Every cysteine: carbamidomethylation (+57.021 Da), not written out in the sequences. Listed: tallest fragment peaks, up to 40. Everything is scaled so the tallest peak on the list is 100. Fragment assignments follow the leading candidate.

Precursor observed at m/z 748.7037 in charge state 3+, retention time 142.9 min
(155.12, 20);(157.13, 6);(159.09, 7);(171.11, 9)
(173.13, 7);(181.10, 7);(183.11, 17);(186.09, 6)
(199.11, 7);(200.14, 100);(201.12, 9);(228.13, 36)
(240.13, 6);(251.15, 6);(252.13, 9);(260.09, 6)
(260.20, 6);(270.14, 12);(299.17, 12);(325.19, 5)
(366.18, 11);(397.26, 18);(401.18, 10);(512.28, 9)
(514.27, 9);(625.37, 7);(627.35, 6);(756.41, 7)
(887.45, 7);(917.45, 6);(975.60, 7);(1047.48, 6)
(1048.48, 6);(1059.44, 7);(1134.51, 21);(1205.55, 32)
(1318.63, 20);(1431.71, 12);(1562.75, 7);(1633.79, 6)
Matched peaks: 260.20 y2 +LK, 397.26 y3 +H, 512.28 y4 +D, 625.37 y5 +L, 756.41 y6 +M, 887.45 y7 +M, 1047.48 y8 +C, 1134.51 y9 +S, 1205.55 y10 +A, 1318.63 y11 +L, 1431.71 y12 +L, 1562.75 y13 +M, 1633.79 y14 +A, 228.13 b2 +NI, 299.17 b3 +A, 200.14 a2, 171.11 internal PT-CO, 181.10 internal PT-H2O, 186.09 internal AN, 199.11 internal PT, 251.15 internal HL, 252.13 internal PTA-H2O, 270.14 internal PTA, 366.18 internal LDH, 401.18 internal PTAM, 514.27 internal PTAML, 627.35 internal PTAMLL, 1048.48 y8 isotope
Best hit: NIANPTAMLLASCMMLDHLK, very strong, 99%
Modifications: only the fixed ones
Molecular formula: C95H162N26O28S4
Mass error: -1.9 ppm
Explained intensity: 80%
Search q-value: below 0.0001
Protein: Isocitrate dehydrogenase [NAD] subunit, mitochondrial (idh3g, A0A8P4JWD1)
Protein positions: 324-343
Species: Dicentrarchus labrax
Residues the ladder does not order: N1-I2, N4-T6, L19-K20

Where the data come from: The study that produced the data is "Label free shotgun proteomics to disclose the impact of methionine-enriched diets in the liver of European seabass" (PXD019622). Source species: Dicentrarchus labrax. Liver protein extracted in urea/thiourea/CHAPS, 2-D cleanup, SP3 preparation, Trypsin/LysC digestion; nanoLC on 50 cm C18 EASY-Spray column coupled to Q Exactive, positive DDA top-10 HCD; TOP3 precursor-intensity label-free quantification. The sample: material: liver; time: 85 days of feeding. The protease here was trypsin. Source instrument: Q Exactive.